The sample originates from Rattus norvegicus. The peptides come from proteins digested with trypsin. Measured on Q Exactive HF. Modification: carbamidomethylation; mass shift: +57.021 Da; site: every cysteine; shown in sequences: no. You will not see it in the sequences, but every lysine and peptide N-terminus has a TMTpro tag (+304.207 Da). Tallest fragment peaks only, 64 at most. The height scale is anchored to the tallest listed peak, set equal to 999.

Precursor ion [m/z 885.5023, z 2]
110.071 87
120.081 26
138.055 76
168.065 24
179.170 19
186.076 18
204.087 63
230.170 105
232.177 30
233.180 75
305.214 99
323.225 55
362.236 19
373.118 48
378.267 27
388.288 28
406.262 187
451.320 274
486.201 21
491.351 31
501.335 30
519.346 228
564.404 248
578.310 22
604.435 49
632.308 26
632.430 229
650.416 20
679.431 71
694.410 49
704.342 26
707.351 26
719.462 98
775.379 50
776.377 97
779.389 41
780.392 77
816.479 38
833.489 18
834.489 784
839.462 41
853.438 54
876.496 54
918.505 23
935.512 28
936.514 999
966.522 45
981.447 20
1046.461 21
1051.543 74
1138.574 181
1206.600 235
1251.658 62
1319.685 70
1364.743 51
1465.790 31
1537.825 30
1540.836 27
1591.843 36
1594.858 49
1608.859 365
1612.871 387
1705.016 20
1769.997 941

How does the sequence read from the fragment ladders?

With a charge of 2+, the precursor at m/z 885.5023 amounts to 1768.990 Da as a neutral molecule.

y series read C-terminus first; origin at water plus a proton (19.018):
y1 451.320: +432.302 = K(+304.21)
y2 564.404: +113.084 = L/I
y3 679.431: +115.027 = D
y4 839.462: +160.031 = C(+57.02)
y5 936.514: +97.052 = P
y6 1051.543: +115.029 = D
y7 1138.574: +87.031 = S
y8 1251.658: +113.084 = L/I
y9 1364.743: +113.085 = L/I
Gap between the last y ion and the whole peptide (MH+): 405.25 = T with the terminal +304.21

b series, reading in from the N-terminus, initial value a proton (1.007):
b1 406.262: +405.255 = T with the terminal +304.21
b2 519.346: +113.084 = L/I
b3 632.430: +113.084 = L/I
b4 719.462: +87.032 = S
b5 834.489: +115.027 = D
b ion 1206.600: +372.111 = a gap (residues unknown)
b ion 1319.685: +113.085 = L/I
Difference between MH+ less water and the last b ion: 432.30 = K(+304.21)

The matching peptide is TLISDPCDIK; 1768.989 Da is its calculated mass. The steps do not tell L from I, so the letters chosen there are not shown by the ladders.

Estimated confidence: very high, 99%
What each peak is: 451.320 = y1, 564.404 = y2, 679.431 = y3, 839.462 = y4, 936.514 = y5, 1051.543 = y6, 1138.574 = y7, 1251.658 = y8, 1364.743 = y9, 406.262 = b1, 519.346 = b2, 632.430 = b3, 719.462 = b4, 834.489 = b5, 1206.600 = b8, 1319.685 = b9, 918.505 = y5-18, 501.335 = b2-18, 816.479 = b5-18, 378.267 = a1, 491.351 = a2, 604.435 = a3, 876.496 = p-18(2+), 1769.997 = p, 373.118 = internal DPC, 486.201 = internal PCDI, 305.214 = cleaved tag